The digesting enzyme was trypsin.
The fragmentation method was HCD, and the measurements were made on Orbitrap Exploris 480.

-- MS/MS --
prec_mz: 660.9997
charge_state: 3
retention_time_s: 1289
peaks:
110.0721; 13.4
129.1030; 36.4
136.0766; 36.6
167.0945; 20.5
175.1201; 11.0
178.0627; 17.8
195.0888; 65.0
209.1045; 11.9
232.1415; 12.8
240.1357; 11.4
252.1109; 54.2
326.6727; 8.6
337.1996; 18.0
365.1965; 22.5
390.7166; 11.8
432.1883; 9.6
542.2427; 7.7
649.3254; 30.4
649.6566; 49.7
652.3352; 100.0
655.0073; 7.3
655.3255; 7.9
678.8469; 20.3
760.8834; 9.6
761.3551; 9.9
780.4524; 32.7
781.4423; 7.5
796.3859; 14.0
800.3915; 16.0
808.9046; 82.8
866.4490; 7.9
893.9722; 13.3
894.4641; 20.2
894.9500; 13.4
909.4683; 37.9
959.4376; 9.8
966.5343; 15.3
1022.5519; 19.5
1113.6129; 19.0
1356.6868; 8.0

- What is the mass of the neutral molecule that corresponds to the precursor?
  Neutral mass: 1979.977 Da; formula: (m/z − 1.00728) × 3.

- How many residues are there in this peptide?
  It contains 17 residues.

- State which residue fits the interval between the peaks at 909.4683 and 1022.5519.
  Between the peaks lies a gap of 113.0836, matching leucine or isoleucine (L/I), for which the residue mass is 113.0841.

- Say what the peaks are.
  652.3352: y5 | 808.9046: y13 2+ | 195.0888: b2 | 252.1109: b3 | 909.4683: y7 | 136.0766: imm Y | 365.1965: b4 | 167.0945: a2 | 678.8469: y11 2+ | 1022.5519: y8 | 337.1996: a4 | 800.3915: y13-NH3 2+ | 796.3859: b8 | 894.9500: b16-H2O 2+ | 110.0721: imm H | 893.9722: y15 2+ | 232.1415: y2 | 390.7166: y6 2+ | 175.1201: y1 | 959.4376: b9 | 432.1883: internal-PYGN | 326.6727: y5 2+ | 1356.6868: y11 | 655.3255: precursor-NH3 3+ | 655.0073: precursor-H2O 3+

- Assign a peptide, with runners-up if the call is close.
  GHGLPYGNYIEKPWHGR, probability 0.90

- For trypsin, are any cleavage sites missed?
  It has none.

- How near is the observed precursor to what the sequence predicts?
  By calculation the m/z is 660.9991, which means an error of +0.9 ppm.

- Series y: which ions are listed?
  y1, y2, y5, y6, y7, y8, y11, y13 and y15.